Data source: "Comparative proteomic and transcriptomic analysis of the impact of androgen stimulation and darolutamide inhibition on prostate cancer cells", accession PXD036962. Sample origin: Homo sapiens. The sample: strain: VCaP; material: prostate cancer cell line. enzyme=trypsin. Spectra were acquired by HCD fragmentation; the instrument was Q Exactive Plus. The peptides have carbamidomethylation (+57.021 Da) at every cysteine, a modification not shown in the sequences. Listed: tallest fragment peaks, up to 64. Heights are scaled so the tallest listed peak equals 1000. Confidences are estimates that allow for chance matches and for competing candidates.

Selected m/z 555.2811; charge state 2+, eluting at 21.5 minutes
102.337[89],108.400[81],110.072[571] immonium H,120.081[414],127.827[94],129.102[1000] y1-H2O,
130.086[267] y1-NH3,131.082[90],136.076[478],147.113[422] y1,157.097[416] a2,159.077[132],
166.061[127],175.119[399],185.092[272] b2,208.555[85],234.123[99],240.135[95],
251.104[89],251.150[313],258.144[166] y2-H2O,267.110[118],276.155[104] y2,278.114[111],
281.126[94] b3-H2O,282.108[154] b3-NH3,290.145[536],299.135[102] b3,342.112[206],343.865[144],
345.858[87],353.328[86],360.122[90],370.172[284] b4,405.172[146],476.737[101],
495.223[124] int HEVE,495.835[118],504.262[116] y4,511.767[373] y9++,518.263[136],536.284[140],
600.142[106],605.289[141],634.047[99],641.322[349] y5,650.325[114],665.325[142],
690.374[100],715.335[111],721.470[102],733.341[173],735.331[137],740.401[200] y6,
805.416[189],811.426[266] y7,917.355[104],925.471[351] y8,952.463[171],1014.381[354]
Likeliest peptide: SPNAVHEVEK
Estimated probability: 0.99
Monoisotopic mass: 1108.5513 Da
Mass error: -3.3 ppm
Residues whose order the peaks leave open: E7-V8